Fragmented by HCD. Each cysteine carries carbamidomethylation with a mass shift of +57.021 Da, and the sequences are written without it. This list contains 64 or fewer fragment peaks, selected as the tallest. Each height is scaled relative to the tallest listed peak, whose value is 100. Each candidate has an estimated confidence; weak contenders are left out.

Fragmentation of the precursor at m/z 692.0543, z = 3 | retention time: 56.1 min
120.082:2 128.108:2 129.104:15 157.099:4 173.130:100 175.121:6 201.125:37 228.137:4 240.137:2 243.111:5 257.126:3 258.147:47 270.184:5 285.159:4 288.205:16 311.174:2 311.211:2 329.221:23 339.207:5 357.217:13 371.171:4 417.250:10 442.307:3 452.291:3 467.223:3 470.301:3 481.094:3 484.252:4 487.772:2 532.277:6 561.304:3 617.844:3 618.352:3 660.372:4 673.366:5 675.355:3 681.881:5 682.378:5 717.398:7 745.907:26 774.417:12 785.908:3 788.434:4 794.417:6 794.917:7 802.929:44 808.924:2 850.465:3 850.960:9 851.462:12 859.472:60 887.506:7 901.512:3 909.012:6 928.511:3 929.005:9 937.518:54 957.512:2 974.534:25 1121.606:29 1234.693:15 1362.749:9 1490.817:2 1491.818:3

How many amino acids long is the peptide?
It has 19 residues.

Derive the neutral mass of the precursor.
It is 2073.141 Da, since (m/z − 1.00728) × 3 gives that value.

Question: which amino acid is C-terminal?
R = arginine.

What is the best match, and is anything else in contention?
SLGVLNGAQLFSLNKDELR - high

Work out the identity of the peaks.
120.08 (Imm-F), 129.10 (internal GV-CO), 157.10 (internal GV), 173.13 (a2), 175.12 (y1), 201.13 (b2), 228.14 (internal LN), 240.14 (b3-H2O), 243.11 (internal NGA), 257.13 (internal GAQ), 258.15 (b3), 270.18 (internal LGV), 285.16 (internal LNG), 288.21 (y2), 329.22 (a4), 339.21 (b4-H2O), 357.22 (b4), 371.17 (internal NGAQ), 417.25 (y3), 442.31 (a5), 452.29 (b5-H2O), 470.30 (b5), 487.77 (y8++), 532.28 (y4), 561.30 (y9++), 617.84 (y10++), 660.37 (y5), 673.37 (y11-NH3++), 681.88 (y11++), 682.38 (y11++ isotope), 717.40 (y12++), 745.91 (y13++), 774.42 (y6), 794.42 (y14-NH3++), 794.92 (y14-NH3++ isotope), 802.93 (y14++), 850.47 (y15-H2O++), 850.96 (y15-NH3++), 851.46 (y15-NH3++ isotope), 859.47 (y15++), 887.51 (y7), 909.01 (y16++), 928.51 (y17-H2O++), 929.01 (y17-NH3++), 937.52 (y17++), 957.51 (y8-NH3), 974.53 (y8), 1121.61 (y9), 1234.69 (y10), 1362.75 (y11), 1490.82 (y13), 1491.82 (y13 isotope)

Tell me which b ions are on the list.
b2, b3, b4 and b5.